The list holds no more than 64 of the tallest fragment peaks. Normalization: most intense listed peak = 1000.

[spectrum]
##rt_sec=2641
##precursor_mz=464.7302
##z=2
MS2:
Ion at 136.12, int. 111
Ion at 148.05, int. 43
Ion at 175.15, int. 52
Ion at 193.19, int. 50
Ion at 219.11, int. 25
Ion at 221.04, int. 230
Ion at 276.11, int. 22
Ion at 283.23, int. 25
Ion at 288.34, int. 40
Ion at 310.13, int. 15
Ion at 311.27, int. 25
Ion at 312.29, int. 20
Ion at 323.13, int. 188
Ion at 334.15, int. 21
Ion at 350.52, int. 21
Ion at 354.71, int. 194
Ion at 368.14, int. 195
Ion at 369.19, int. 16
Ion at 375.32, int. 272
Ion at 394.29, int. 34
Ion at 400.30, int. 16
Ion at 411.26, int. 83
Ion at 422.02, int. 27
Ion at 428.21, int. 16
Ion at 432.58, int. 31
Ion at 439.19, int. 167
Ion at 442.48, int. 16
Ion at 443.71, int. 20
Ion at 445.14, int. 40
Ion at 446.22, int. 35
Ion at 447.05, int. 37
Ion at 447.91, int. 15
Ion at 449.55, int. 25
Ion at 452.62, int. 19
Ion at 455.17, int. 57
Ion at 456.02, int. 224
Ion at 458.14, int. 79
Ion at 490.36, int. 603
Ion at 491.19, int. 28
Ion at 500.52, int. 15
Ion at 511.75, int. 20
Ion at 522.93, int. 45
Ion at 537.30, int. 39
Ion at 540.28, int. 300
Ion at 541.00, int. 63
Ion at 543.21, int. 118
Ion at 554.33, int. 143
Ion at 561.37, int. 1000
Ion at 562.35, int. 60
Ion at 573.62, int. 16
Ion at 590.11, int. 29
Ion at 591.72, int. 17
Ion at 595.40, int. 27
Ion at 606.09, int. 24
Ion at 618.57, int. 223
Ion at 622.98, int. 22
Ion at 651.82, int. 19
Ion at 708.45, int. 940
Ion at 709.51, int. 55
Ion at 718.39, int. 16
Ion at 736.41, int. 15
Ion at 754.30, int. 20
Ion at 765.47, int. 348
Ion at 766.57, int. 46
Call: YGFADSIR, 0.99
Mods: none
Calculated monoisotopic mass: 927.4450 Da
Explained intensity: 70%
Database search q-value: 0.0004
Source protein: Uncharacterized protein (A0A8W8KRI6)
Position in protein: 48-55
Measured neutral mass: 927.446 Da
Labelled peaks:
mz,ion
175.15,y1
193.19,a2
221.04,b2
288.34,y2
354.71,y6^2
368.14,b3
369.19,b3+i
375.32,y3
411.26,a4
439.19,b4
456.02,p-H2O^2
490.36,y4
491.19,y4+i
554.33,b5
561.37,y5
562.35,y5+i
708.45,y6
709.51,y6+i
736.41,b7-H2O
765.47,y7
766.57,y7+i

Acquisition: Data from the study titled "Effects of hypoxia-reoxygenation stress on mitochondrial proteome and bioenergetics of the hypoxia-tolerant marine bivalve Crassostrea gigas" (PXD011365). The sample analysed here came from Magallana gigas. The sample: material: gill mitochondria. Digest: trypsin. The spectra were recorded with CID fragmentation. Low-resolution MS/MS; allow 0.5 m/z on fragment masses.